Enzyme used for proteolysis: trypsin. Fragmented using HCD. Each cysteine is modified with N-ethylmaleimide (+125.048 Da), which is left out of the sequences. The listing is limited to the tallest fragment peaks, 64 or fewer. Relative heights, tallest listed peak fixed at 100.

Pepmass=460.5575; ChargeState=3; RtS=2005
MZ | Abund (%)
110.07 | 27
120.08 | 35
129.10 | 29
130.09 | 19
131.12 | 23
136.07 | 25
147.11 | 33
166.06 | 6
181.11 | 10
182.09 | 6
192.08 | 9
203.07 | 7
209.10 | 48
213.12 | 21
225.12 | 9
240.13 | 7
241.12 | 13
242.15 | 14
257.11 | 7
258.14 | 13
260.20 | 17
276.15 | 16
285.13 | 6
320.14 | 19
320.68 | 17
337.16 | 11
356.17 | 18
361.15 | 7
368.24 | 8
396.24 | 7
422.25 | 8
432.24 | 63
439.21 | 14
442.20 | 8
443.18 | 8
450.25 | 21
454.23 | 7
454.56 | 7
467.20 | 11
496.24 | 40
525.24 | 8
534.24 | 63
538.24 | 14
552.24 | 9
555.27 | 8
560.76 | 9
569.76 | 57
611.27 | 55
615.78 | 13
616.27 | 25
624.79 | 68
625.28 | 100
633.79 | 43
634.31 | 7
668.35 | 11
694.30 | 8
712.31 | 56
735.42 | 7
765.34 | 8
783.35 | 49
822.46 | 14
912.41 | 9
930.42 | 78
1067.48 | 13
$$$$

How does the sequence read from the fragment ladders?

Taking the precursor at m/z 460.5575 with its charge of 3+, we get a neutral mass of 1378.651 Da.

y ladder, starting at 19.018 for water plus a proton, read from the C-terminus:
y1 147.11: +128.09 = K
y2 276.15: +129.04 = E
y4 496.24: +220.09 = maybe G + Y; order not shown
y5 611.27: +115.03 = D
y6 712.31: +101.04 = T
y7 783.35: +71.04 = A
y8 930.42: +147.07 = F
y9 1067.48: +137.06 = H
Subtracting the last y ion from MH+: 312.18 = an unread stretch

Stepping through the b ions from the N-terminus, beginning from a proton (1.007):
b2 242.15: +241.14 = maybe L/I + Q; order not shown
b4 450.25: +208.10 = maybe A + H; order not shown
b6 668.35: +218.10 = maybe A + F; order not shown

The complement of y 1067.48 lies 71.04 from b 242.15: A

These steps get as far as {241.14}AHFATD{220.09}EK, leaving the gaps open.

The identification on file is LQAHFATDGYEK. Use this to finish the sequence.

241.14: LQ, 241.143 by calculation
220.09: GY, 220.085 by calculation
Whole peptide: calculated 1378.652 Da, measured 1378.651.

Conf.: 99%
Ion assignments: immonium H (110.07), immonium F (120.08), y1-H2O (129.10), y1-NH3 (130.09), immonium Y (136.07), y1 (147.11), internal AH-CO (181.11), internal AH (209.10), b2-NH3 (225.12), b2 (242.15), y2-H2O (258.14), y2 (276.15), internal HF (285.13), internal QAH (337.16), internal AHF (356.17), a4 (422.25), b4-H2O (432.24), b4 (450.25), parent-H2O 3+ (454.56), y4 (496.24), y9-H2O 2+ (525.24), y9 2+ (534.24), y10-H2O 2+ (560.76), y10 2+ (569.76), y5 (611.27), y11-H2O 2+ (624.79), y11-NH3 2+ (625.28), y11 2+ (633.79), b6 (668.35), y6-H2O (694.30), y6 (712.31), y7-H2O (765.34), y7 (783.35), y8-H2O (912.41), y8 (930.42), y9 (1067.48)